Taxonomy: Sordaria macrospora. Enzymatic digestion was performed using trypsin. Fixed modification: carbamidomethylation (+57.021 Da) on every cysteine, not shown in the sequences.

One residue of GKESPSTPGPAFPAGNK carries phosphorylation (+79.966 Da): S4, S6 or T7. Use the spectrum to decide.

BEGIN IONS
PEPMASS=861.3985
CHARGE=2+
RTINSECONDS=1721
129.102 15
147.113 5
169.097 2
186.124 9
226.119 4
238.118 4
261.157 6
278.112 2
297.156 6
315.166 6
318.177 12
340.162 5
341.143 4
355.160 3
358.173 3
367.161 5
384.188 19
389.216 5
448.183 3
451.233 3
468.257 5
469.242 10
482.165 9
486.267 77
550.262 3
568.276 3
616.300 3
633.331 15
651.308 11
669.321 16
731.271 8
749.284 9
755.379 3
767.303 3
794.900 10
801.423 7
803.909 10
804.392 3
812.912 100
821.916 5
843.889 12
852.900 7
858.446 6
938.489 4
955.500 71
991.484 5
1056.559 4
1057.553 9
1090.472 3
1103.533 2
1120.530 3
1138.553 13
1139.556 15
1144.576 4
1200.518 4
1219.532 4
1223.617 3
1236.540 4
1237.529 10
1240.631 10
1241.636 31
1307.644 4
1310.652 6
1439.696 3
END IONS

The modification sits at S4, so the peptide is GKES[Phospho]PSTPGPAFPAGNK. The evidence from b(4)+ at 482.165 and y(13)+ at 1240.631 fits S4 and not S6. Checked against b(4)+ at 482.165 and y(13)+ at 1240.631: S4 fits, no fit for T7.

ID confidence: confident, 99%
Explained peaks: 129.10 y(1)-H2O+; 147.11 y(1)+; 169.10 b(2)-NH3+; 186.12 b(2)+; 226.12 internal GPA; 261.16 y(2)+; 297.16 b(3)-H2O+; 315.17 b(3)+; 318.18 y(3)+; 340.16 internal PAGN; 384.19 b(4)-H3PO4+; 389.22 y(4)+; 469.24 y(5)-NH3+; 482.17 b(4)+; 486.27 y(5)+; 568.28 b(6)-H3PO4+; 633.33 y(6)+; 669.32 b(7)-H3PO4+; 749.28 b(7)-H2O+; 767.30 b(7)+; 801.42 y(8)+; 858.45 y(9)+; 955.50 y(10)+; 991.48 b(11)-H3PO4+; 1138.55 b(12)-H3PO4+; 1139.56 b(12)-H3PO4+ 13C; 1236.54 b(12)+; 1240.63 y(13)+